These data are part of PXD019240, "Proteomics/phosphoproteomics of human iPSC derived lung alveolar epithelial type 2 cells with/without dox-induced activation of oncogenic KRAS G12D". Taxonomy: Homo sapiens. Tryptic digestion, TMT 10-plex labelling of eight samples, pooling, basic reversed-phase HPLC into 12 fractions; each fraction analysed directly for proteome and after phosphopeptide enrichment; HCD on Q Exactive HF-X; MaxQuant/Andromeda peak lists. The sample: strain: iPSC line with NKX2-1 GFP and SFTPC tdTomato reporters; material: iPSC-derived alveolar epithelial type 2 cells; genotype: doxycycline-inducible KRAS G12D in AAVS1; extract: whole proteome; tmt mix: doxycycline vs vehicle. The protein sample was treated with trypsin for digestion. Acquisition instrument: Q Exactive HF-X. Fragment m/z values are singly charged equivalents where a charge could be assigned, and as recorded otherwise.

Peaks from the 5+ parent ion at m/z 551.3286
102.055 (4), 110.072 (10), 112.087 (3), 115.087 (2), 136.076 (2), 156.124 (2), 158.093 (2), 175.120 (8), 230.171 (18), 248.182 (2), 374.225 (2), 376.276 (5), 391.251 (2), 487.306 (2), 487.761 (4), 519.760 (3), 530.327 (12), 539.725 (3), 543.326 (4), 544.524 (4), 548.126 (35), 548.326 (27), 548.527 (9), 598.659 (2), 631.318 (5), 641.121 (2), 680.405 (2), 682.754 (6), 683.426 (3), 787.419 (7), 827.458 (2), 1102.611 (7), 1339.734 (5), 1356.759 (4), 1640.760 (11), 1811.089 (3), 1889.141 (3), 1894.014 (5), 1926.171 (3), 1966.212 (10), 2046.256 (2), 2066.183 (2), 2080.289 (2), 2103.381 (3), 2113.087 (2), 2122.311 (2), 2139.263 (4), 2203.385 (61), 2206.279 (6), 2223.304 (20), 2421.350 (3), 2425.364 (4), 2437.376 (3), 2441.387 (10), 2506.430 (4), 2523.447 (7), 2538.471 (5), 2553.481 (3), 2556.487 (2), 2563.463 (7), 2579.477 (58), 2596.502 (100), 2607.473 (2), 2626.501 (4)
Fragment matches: 102.055 (E immonium), 112.087 (R-NH3 immonium), 158.093 (y1-NH3), 175.120 (y1), 230.171 (cleaved tag), 374.225 (b2), 530.327 (b3), 631.318 (y6), 680.405 (b5-H2O), 787.419 (y7), 827.458 (b6), 1339.734 (y10-NH3), 1356.759 (y10), 1926.171 (y13), 1966.212 (b12), 2122.311 (b13), 2206.279 (y16-NH3), 2223.304 (y16)
Putative peptide: [TMT6plex]-SGRPAELK[TMT6plex]VPK[TMT6plex]DRPQGSSR
Probability correct: 0.90
Chemical formula: C110[13C]12H209N34[15N]3O34
Matched intensity: 20%
Source protein: Calmodulin-regulated spectrin-associated protein 1 (CAMSAP1, Q5T5Y3)
Position in protein: 1101-1119
Neutral mass: 2751.607 Da